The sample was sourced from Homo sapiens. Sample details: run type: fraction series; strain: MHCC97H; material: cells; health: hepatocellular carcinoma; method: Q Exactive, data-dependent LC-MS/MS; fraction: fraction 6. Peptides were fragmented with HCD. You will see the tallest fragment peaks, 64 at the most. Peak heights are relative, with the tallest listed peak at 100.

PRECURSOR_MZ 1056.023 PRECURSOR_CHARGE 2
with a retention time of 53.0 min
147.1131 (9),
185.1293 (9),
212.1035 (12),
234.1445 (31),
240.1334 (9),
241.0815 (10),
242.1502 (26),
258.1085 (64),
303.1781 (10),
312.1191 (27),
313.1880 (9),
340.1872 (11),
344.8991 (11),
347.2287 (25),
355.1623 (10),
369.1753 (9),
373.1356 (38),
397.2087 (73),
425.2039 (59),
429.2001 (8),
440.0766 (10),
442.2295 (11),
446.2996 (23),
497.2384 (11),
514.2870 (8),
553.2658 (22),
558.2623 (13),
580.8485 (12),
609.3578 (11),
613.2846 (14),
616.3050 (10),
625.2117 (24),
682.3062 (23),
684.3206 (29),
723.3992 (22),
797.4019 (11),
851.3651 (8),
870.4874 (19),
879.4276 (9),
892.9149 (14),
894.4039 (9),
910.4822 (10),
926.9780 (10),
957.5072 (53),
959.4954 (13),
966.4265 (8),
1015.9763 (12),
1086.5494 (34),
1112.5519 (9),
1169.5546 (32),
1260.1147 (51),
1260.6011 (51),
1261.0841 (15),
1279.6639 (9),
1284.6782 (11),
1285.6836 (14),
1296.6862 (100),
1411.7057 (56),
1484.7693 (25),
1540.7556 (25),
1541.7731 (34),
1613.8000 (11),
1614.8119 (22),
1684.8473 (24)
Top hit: QEALQEDPLESFNYVLSK via the M+1 peak
Estimated probability: 90%
Formula: C94H144N22O33; Monoisotopic mass: 2109.0266 Da; Explained intensity: 51%; Species: Homo sapiens; Neutral mass: 2110.031 Da (M+1 peak); Stretches of unproven order: Q1-E2, A3-L4, P8-L9, S11-F12
Fragment matches: y1 at 147.1131, int(AL) at 185.1293, y2 at 234.1445, b2-NH3 at 241.0815, int(LQ) at 242.1502, b2 at 258.1085, b3-NH3 at 312.1191, int(ALQ) at 313.1880, int(PLE) at 340.1872, y3 at 347.2287, int(QED) at 373.1356, b4-NH3 at 425.2039, b4 at 442.2295, y4 at 446.2996, b5-NH3 at 553.2658, y5 at 609.3578, b6-NH3 at 682.3062, y6 at 723.3992, y16^2+ at 926.9780, y8 at 957.5072, y9 at 1086.5494, y11-NH3 at 1279.6639, y11 at 1296.6862, y12 at 1411.7057, y13 at 1540.7556